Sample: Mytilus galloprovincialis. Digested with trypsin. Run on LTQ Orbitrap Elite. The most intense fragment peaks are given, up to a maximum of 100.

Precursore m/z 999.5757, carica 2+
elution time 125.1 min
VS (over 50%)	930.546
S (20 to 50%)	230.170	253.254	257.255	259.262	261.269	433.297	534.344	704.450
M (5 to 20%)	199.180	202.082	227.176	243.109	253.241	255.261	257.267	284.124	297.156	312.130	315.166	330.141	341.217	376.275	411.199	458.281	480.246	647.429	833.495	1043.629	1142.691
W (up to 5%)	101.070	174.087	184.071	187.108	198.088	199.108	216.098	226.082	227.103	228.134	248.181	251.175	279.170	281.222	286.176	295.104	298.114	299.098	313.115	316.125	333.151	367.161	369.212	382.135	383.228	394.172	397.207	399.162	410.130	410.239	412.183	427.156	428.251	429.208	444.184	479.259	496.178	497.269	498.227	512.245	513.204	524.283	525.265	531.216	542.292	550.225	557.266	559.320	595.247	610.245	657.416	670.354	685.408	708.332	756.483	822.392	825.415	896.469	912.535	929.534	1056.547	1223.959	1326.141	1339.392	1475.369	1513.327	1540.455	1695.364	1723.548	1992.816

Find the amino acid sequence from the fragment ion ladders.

Since the precursor at m/z 999.5757 has charge 2+, its neutral mass is 1997.137 Da.

Reading the y ions from the C-terminus, with water plus a proton (19.018) as the start:
y1 376.275: +357.257 = K(+229.16)
y2 433.297: +57.022 = G
y3 534.344: +101.047 = T
y4 647.429: +113.085 = L/I
y5 704.450: +57.021 = G
y6 833.495: +129.045 = E
y7 930.546: +97.051 = P
y8 1043.629: +113.083 = L/I
y9 1142.691: +99.062 = V
From the final y ion to the whole peptide (MH+): 855.45 = a gap, not read here

b-ion series, N-terminus onward, starting at 1.007 (a proton):
b2 227.176: +226.169 = a gap consistent with L/I + L/I
b3 341.217: +114.041 = N
b4 428.251: +87.034 = S
b5 542.292: +114.041 = N
b6 670.354: +128.062 = Q

Between the cleavages of b 670.354 and y 1142.691, by the precursor mass: 186.11 = a gap that fits S + V (order open)

That gives (226.169 Da)NSNQ(186.11 Da)VLPEGLTGK(tmt); these steps do not settle the rest. Mass does not tell L from I, so L stands for either.

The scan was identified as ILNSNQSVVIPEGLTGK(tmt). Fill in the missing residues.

IL weighs 226.168, for the gap of 226.169.
SV weighs 186.100, for the gap of 186.11.
Whole peptide: calculated 1997.136 Da, measured 1997.137.

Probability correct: 0.99
Fragment annotation: [(376.28, "y1 +K(tmt)"), (433.30, "y2 +G"), (534.34, "y3 +T"), (647.43, "y4 +L"), (704.45, "y5 +G"), (833.50, "y6 +E"), (930.55, "y7 +P"), (1043.63, "y8 +I"), (1142.69, "y9 +V"), (227.18, "b2 +IL"), (341.22, "b3 +N"), (428.25, "b4 +S"), (542.29, "b5 +N"), (670.35, "b6 +Q"), (912.54, "y7-H2O"), (410.24, "b4-H2O"), (524.28, "b5-H2O"), (525.27, "b5-NH3"), (199.18, "a2"), (284.12, "int(PEG)"), (286.18, "int(SVV)"), (297.16, "int(LNS-H2O)"), (298.11, "int(NSN-H2O)"), (312.13, "int(SNQ-H2O)"), (315.17, "int(LNS)"), (316.13, "int(NSN)"), (330.14, "int(SNQ)"), (397.21, "int(IPEG)"), (429.21, "int(LNSN)"), (444.18, "int(NSNQ)"), (101.07, "immonium Q"), (230.17, "whole tag")]